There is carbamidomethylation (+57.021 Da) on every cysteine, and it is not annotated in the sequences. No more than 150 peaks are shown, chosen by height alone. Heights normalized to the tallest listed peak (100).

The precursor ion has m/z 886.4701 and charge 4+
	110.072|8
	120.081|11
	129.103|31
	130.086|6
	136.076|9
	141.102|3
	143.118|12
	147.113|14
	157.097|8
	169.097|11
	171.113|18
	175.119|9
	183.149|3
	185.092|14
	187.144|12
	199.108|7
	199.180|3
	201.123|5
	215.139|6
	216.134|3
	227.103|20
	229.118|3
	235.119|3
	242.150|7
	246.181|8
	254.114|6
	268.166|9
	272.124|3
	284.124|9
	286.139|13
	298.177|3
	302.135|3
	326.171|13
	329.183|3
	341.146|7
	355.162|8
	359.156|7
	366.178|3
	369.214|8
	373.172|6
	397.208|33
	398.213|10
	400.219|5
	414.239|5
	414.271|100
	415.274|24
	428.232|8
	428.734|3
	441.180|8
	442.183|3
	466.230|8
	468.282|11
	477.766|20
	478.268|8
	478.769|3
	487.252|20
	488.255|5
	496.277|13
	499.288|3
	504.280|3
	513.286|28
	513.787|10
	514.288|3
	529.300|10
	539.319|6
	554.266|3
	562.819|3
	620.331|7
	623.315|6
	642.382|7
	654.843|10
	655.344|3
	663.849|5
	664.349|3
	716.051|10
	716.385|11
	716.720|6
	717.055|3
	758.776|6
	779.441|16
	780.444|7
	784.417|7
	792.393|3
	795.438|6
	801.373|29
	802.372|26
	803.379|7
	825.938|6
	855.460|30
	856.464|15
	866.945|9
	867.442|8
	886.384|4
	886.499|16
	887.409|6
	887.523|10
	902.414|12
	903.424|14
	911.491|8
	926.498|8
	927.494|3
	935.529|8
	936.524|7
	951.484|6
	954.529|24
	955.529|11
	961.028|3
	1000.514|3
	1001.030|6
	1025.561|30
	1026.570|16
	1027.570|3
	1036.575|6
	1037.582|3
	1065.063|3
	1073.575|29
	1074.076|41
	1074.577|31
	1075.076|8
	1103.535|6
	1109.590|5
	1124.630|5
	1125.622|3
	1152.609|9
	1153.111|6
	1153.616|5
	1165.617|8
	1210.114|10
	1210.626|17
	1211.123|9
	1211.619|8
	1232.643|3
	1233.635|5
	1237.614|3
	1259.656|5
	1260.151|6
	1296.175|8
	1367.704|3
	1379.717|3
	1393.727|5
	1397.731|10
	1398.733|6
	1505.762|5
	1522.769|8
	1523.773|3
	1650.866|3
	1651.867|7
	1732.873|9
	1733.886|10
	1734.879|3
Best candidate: SPSSKPSLAVAVDSAPEVAVKEDLETGVHLDPAVK
Estimated probability: 0.99
Modified residues: none
Formula: C155H256N40O54
Bond coverage: 24 of 34
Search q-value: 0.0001
Neutral mass: 3541.851 Da
Peaks accounted for: 110.072: immonium H, 129.103: y1-H2O+, 130.086: y1-NH3+, 141.102: int AP-CO, 143.118: int AV-CO, 147.113: y1+, 157.097: a2+, 169.097: int AP, 171.113: int AV, 185.092: b2+, 199.108: int PE-CO, 201.123: int SL, 216.134: int SK, 227.103: int PE, 229.118: int EV, 242.150: int AVA, 246.181: y2+, 254.114: b3-H2O+, 268.166: int PAV, 272.124: b3+, 284.124: int DPA, 286.139: int AVD, 298.177: int PSL, 302.135: int VDS, 326.171: int PEV, 341.146: b4-H2O+, 355.162: int KED-H2O, 359.156: b4+, 366.178: int HLD, 369.214: int PSLA, 373.172: int KED, 397.208: int APEV, 398.213: int APEV 13C, 400.219: int PSSK, 414.271: y4+, 415.274: y4+ 13C, 428.232: b9++, 428.734: b9++ 13C, 468.282: int PSLAV, 477.766: b10++, 478.268: b10++ 13C, 478.769: b10++ 13C2, 487.252: b5+, 488.255: b5+ 13C, 496.277: int PEVAV, 504.280: b11-H2O++, 513.286: b11++, 513.787: b11++ 13C, 514.288: b11++ 13C2, 529.300: y5+, 539.319: int PSLAVA, 562.819: b12++, 620.331: b13++, 642.382: y6+, 654.843: b14-H2O++, 655.344: b14-H2O++ 13C, 663.849: b14++, 664.349: b14++ 13C, 716.051: y20+++, 716.385: y20+++ 13C, 716.720: y20+++ 13C2, 717.055: y20+++ 13C3, 779.441: y7+, 780.444: y7+ 13C, 784.417: b8+, 825.938: y15++, 855.460: b9+, 856.464: b9+ 13C, 935.529: y9+, 936.524: y9+ 13C, 954.529: b10+, 955.529: b10+ 13C, 1025.561: b11+, 1026.570: b11+ 13C, 1027.570: b11+ 13C2, 1036.575: y10+, 1037.582: y10+ 13C, 1065.063: y20-NH3++, 1073.575: y20++, 1074.076: y20++ 13C, 1074.577: y20++ 13C2, 1075.076: y20++ 13C3, 1124.630: b12+, 1152.609: y22++, 1153.111: y22++ 13C, 1153.616: y22++ 13C2, 1165.617: y11+, 1210.114: y23++, 1259.656: y24++, 1260.151: y24++ 13C, 1379.717: b15-H2O+, 1393.727: y13+, 1397.731: b15+, 1398.733: b15+ 13C, 1522.769: y14+, 1523.773: y14+ 13C, 1650.866: y15+

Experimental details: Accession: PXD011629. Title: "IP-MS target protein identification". Experimental condition: material: SDS-PAGE gel band of immunoprecipitate; treatment: immunoprecipitation with monoclonal antibody; extract: antibody pull-down, in-gel digest. The enzyme used for digestion was trypsin. MS2 fragmentation method: HCD.